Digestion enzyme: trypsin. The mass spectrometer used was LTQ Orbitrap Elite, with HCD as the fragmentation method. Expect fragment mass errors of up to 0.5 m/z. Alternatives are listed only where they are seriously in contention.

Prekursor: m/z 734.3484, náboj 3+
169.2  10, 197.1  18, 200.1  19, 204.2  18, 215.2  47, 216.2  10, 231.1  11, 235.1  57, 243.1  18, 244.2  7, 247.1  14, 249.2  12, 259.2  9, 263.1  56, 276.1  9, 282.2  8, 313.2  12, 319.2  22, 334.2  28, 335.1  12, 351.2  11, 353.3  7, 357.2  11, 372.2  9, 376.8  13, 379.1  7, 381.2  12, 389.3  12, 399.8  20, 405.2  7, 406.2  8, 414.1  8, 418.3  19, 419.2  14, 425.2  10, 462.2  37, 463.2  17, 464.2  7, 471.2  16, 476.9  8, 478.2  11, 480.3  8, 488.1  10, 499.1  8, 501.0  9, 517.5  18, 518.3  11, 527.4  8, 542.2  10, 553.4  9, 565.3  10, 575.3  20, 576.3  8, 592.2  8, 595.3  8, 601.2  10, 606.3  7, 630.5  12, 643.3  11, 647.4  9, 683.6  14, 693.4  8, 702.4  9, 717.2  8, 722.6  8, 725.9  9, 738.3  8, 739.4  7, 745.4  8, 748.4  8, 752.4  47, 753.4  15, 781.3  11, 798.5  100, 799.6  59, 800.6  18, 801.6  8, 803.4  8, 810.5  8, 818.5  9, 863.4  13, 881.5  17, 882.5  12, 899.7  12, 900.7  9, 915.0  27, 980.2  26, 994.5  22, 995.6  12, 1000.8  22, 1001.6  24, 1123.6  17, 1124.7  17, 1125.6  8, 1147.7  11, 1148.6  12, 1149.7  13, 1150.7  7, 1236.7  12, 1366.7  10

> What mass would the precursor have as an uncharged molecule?
(m/z − 1.00728) × 3 = 2200.023 Da.

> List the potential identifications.
EIMDAFEEIELEPEHIEK
P(correct): 0.99

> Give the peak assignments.
  215.2 a2
  243.1 b2
  276.1 y2
  372.2 y3-NH3
  389.3 y3
  471.2 b4-H2O
  542.2 b5-H2O or y13-H2O+++
  683.6 y11++
  752.4 y6
  753.4 y6 isotope
  863.4 y7-H2O
  881.5 y7
  882.5 y7 isotope
  980.2 y16++
  994.5 y8
  995.6 y8 isotope
  1123.6 y9
  1236.7 y10

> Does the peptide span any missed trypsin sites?
It has none.

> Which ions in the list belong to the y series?
y2, y3, y6, y7, y8, y9, y10, y11 and y16.

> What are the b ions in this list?
b2.